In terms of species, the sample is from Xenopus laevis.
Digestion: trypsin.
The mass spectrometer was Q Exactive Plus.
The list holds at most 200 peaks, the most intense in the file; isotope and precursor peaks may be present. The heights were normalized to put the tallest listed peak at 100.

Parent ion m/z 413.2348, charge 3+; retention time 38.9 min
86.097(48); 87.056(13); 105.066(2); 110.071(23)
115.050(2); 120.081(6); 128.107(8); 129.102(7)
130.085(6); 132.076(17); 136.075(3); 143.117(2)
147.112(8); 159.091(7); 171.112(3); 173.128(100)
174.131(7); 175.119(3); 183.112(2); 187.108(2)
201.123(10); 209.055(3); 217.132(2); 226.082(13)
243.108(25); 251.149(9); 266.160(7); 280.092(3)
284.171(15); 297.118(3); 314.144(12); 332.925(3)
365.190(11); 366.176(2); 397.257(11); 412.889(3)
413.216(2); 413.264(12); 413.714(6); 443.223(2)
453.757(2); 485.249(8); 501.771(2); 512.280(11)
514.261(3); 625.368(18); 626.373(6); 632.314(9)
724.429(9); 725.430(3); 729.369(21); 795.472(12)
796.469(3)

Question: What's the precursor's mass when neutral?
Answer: 1236.683 Da, the result of (m/z minus 1.00728) times 3.

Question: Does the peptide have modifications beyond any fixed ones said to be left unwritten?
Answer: No.

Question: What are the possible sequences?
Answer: SINQAVLDLHK
ID confidence: confident, 99%

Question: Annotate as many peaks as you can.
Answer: y_1 at 147.112, y_2 at 284.171, y_3 at 397.257, y_4 at 512.280, y_5 at 625.368, y_6 at 724.429, y_7 at 795.472, b_2 at 201.123, b_4 at 443.223, b_5 at 514.261, y_1-18 at 129.102, y_1-17 at 130.085, y_2-18 at 266.160, y_8-17^2 at 453.757, b_2-18 at 183.112, a_2 at 173.128, int(AV-28) at 143.117, int(AV) at 171.112, int(NQ) at 243.108, int(LH) at 251.149, int(NQA) at 314.144, int(DLH) at 366.176, int(NQAV) at 413.216, imm(L/I) at 86.097, imm(N) at 87.056, imm(H) at 110.071, a_2+i at 174.131, y_5+i at 626.373, y_6+i at 725.430, y_7+i at 796.469

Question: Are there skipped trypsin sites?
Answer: The peptide contains none.